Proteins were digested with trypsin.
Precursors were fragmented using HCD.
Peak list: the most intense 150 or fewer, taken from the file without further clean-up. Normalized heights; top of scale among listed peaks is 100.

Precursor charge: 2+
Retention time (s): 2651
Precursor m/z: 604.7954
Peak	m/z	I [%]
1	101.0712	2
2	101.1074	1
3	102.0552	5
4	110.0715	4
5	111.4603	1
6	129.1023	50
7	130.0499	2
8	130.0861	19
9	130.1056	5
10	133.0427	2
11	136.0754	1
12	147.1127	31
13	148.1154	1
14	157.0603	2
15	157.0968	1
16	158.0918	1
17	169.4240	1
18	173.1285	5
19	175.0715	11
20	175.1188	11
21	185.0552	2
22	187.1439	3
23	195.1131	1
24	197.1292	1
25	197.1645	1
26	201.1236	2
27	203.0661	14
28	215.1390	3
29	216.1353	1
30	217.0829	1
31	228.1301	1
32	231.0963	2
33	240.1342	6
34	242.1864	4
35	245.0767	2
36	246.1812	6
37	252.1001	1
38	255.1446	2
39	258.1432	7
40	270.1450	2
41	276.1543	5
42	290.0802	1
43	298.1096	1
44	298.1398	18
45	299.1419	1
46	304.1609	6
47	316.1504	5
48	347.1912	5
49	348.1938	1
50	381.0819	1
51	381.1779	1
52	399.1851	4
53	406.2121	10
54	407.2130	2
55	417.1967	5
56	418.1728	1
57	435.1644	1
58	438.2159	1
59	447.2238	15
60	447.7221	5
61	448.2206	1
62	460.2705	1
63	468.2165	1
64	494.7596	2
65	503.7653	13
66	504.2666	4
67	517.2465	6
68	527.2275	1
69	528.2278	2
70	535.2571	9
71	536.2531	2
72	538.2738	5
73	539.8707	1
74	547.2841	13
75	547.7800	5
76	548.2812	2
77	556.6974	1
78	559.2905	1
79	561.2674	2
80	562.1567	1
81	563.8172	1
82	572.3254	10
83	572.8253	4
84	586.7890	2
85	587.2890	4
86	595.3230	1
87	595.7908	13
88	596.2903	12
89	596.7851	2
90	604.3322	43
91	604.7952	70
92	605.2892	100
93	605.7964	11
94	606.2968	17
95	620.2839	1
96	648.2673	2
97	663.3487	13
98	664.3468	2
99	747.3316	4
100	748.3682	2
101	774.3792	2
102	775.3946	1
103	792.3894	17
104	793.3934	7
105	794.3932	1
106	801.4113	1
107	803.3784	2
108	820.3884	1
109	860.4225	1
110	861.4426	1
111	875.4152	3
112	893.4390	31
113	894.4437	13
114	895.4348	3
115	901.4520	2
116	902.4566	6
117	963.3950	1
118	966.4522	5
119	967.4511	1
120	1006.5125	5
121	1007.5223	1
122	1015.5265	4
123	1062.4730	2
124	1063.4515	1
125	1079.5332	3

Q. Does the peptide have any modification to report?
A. Yes, it is modified: carbamidomethylation on C8.

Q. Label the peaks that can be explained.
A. 101.11 = imm(K); 102.06 = imm(E); 129.10 = y(1)-H2O; 130.09 = y(1)-NH3; 130.11 = y(1)-H2O 13C; 133.04 = imm(C(cam)); 147.11 = y(1); 148.12 = y(1) 13C; 173.13 = internal-SL-CO; 175.07 = a(2); 185.06 = b(2)-H2O; 187.14 = internal-LT-CO; 197.13 = internal-LT-H2O; 201.12 = internal-SL; 203.07 = b(2); 215.14 = internal-LT; 231.10 = internal-TE; 240.13 = internal-EK-H2O; 246.18 = y(2); 258.14 = internal-EK; 290.08 = internal-EC[Carbamidomethyl]; 298.14 = b(3)-H2O; 299.14 = b(3)-H2O 13C; 316.15 = b(3); 399.19 = b(4)-H2O; 406.21 = y(3); 407.21 = y(3) 13C; 417.20 = b(4); 418.17 = internal-KEC[Carbamidomethyl]; 438.22 = y(7)-H2O++; 447.22 = y(7)++; 447.72 = y(7)++ 13C; 448.22 = y(7)++ 13C2; 494.76 = y(8)-H2O++; 503.77 = y(8)++; 504.27 = y(8)++ 13C; 517.25 = y(4)-H2O; 528.23 = b(5)-H2O; 535.26 = y(4); 538.27 = y(9)-H2O++; 547.28 = y(9)++; 595.79 = p-H2O++; 596.29 = p-H2O++ 13C; 604.80 = p++; 663.35 = y(5); 664.35 = y(5) 13C; 774.38 = y(6)-H2O; 792.39 = y(6); 793.39 = y(6) 13C; 794.39 = y(6) 13C2; 803.38 = b(7); 893.44 = y(7); 894.44 = y(7) 13C; 1062.47 = b(9)

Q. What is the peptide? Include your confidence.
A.
1. DSLTEKEC[Carbamidomethyl]VK (confidence 99%)

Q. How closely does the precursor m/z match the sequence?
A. The theoretical m/z is 604.7950, which gives an error of +0.7 ppm.

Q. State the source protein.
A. DNA (cytosine-5)-methyltransferase 1 (DNMT1, P26358), residues 34 to 43.

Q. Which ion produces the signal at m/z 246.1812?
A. m/z 246.1812 is assigned as y(2), that is, the last 2 residues (VK), charge 1+.